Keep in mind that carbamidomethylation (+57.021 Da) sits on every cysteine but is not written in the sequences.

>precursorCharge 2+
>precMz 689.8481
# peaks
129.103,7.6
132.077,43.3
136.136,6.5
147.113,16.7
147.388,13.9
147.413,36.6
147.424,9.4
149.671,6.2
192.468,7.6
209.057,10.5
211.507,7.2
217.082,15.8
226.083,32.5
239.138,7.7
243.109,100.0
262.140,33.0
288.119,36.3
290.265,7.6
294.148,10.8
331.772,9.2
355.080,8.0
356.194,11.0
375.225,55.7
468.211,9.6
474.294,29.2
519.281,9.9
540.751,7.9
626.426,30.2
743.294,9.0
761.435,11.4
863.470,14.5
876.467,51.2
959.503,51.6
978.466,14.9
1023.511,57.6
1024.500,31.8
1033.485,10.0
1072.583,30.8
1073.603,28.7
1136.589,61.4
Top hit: NQIM[Oxidation]DSTVVLDK
Conf.: 99%
Could also be: none found
Chemical formula: C57H99N15O22S
Calculated monoisotopic mass: 1377.6810 Da
Precursor error: +0.5 ppm
Matched intensity: 54%
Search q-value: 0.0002
Order not fixed by the main ion series: N1-Q2, S6-V8
Peak assignments: 129.10 y_1-H2O | 147.11 y_1 | 226.08 b_2-NH3 | 243.11 b_2 | 262.14 y_2 | 356.19 b_3 | 375.23 y_3 | 474.29 y_4 | 761.44 y_7 | 876.47 y_8 | 959.50 y_9-CH4SO | 1023.51 y_9 | 1136.59 y_10

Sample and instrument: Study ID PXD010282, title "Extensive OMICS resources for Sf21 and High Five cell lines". Organisms in this study: Spodoptera frugiperda and Trichoplusia ni. Sample conditions: strain: High Five; material: cells; extract: tryptic peptides, high pH reversed-phase prefractionated; method: MaxQuant Andromeda peak list, HCD FTMS. Proteins were subjected to digestion with trypsin. These are deconvoluted peaks, so an ion of higher charge, the precursor included, can appear at its 1+ m/z.